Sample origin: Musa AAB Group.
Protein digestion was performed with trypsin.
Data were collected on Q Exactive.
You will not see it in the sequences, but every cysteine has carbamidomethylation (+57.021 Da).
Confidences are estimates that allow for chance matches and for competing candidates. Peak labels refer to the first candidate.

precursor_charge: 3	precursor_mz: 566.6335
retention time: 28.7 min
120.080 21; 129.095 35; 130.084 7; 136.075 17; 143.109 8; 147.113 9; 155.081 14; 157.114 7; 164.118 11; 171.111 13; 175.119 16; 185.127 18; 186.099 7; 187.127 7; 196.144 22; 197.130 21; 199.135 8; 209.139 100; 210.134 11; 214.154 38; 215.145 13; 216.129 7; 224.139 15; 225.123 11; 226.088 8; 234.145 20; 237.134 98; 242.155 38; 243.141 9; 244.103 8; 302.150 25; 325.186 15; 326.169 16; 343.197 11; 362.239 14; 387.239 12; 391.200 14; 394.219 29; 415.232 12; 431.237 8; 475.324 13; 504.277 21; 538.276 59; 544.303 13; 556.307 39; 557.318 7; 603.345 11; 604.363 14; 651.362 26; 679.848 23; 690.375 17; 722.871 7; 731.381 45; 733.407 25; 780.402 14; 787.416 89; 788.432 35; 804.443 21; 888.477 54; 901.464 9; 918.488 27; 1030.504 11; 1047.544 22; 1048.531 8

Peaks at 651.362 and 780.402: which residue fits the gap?
Gap 129.040: glutamate (E), residue mass 129.043.

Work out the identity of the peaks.
y1 (147.11); y2 (234.15); y3 (362.24); y4 (475.32); y5 (604.36); y6 (733.41); y7 (804.44); y8 (918.49); y13++ (731.38); b2 (237.13); b5 (538.28); b6 (651.36); b7 (780.40); y1-NH3 (130.08); y7-NH3 (787.42); y8-NH3 (901.46); y9-NH3 (1030.50); y13-NH3++ (722.87); a2 (209.14); internal PG (155.08); internal PGF (302.15); internal PGFI (415.23); imm(F) (120.08)

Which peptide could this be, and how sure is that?
HVPGFIENAEELKSK
Est. probability: 0.99

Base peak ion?
The ion at m/z 209.139 is a2, corresponding to the first 2 residues (HV), charge 1+, minus CO.

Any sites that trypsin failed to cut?
Missed sites: 1, after K13.

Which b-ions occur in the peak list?
b2, b5, b6 and b7.

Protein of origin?
Glutaredoxin-dependent peroxiredoxin (GSMUA_324990.1, A0A8D7ATY7, Musa acuminata), residues 62 to 76; number of other genes with the same peptide: 2.